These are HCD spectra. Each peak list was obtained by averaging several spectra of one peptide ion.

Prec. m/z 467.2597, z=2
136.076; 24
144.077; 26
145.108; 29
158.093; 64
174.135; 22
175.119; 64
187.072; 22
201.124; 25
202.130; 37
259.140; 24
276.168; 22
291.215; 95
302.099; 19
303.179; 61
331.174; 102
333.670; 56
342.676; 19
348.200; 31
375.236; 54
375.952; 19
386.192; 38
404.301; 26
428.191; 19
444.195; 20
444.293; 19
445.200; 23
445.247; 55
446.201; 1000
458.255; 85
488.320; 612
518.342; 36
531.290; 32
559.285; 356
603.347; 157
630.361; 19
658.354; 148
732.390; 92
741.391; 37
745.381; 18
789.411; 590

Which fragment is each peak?
145.11 cleaved tag; 158.09 y1-NH3+; 174.14 a1+; 175.12 y1+; 201.12 int. VT; 202.13 b1+; 259.14 y2-NH3+; 276.17 y2+; 303.18 a2+; 331.17 b2+; 375.24 y3+; 428.19 b3-H2O+; 446.20 b3+; 458.26 precursor-H2O++; 488.32 y4+; 531.29 a4+; 559.29 b4+; 603.35 y5+; 630.36 a5+; 658.35 b5+; 732.39 y6+; 741.39 b6-H2O+

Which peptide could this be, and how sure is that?
1) (+144.10)-GEDIVTR (confidence 0.99)

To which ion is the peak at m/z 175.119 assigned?
Peak m/z 175.119 -> y1+: the last residue (R), charge 1+.